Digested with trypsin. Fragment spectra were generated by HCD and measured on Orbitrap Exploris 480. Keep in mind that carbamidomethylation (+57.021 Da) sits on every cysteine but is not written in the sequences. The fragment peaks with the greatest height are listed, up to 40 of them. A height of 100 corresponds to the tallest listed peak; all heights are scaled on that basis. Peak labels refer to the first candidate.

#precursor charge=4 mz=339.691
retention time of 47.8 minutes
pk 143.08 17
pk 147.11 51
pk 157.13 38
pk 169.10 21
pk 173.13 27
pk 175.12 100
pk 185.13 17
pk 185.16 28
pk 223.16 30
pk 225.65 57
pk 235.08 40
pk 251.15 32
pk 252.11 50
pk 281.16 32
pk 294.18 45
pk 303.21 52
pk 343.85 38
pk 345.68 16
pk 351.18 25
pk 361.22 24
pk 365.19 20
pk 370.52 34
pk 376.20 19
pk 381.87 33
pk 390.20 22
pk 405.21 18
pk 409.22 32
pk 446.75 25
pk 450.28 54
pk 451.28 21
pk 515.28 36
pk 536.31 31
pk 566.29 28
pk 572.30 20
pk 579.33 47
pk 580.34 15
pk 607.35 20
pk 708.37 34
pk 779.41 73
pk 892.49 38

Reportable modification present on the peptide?
No, none.

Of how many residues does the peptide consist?
The peptide has 11 residues.

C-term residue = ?
R, arginine.

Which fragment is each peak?
175.12 is y1; 779.41 is y6; 225.65 is y3++; 450.28 is y3; 303.21 is y2; 252.11 is int(NH); 579.33 is y4; 157.13 is int(LA-CO); 343.85 is y8+++; 892.49 is y7; 515.28 is y8++; 708.37 is y5; 381.87 is y9+++; 251.15 is int(HL); 281.16 is y4-H2O++; 223.16 is int(HL-CO); 185.16 is a2; 351.18 is int(VNH); 446.75 is y7++; 390.20 is y6++; 572.30 is y9++; 365.19 is int(NHL); 405.21 is int(EFK); 185.13 is int(LA); 345.68 is y5-H2O++

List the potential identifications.
LVNHLAEEFKR, 99%

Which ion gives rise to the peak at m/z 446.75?
m/z 446.75 is y7++: the last 7 residues (LAEEFKR), charge 2+.